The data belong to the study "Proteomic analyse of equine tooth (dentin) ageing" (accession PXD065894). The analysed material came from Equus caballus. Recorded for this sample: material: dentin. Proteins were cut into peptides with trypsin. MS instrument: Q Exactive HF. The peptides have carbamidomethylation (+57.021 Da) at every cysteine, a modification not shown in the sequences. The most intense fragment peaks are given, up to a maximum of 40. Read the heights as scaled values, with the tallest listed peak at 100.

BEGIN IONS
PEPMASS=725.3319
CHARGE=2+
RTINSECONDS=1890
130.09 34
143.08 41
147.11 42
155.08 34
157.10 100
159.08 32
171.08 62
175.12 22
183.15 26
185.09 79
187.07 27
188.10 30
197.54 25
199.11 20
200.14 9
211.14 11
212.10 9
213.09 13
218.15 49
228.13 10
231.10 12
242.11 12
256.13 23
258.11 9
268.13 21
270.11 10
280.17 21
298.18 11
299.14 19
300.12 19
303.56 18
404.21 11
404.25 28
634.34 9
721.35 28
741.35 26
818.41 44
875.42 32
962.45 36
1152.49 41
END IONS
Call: SPLNCDETESVAK (prob. 0.99)
Modified residues: only the fixed ones; Theoretical neutral mass: 1448.6453 Da; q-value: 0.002; From protein: Histidine-rich glycoprotein (hrg, A0A915VF08); Residues: 23-35; Protein's organism: Equus caballus; Observed mass: 1448.649 Da; Order taken from the database: S1-P2, N4-E7, T8-E9, S10-V11
Fragment matches: 130.09 y1-NH3, 147.11 y1, 157.10 a2, 185.09 b2, 200.14 y2-H2O, 218.15 y2, 280.17 b3-H2O, 298.18 b3, 404.25 y4, 634.34 y6, 1152.49 y10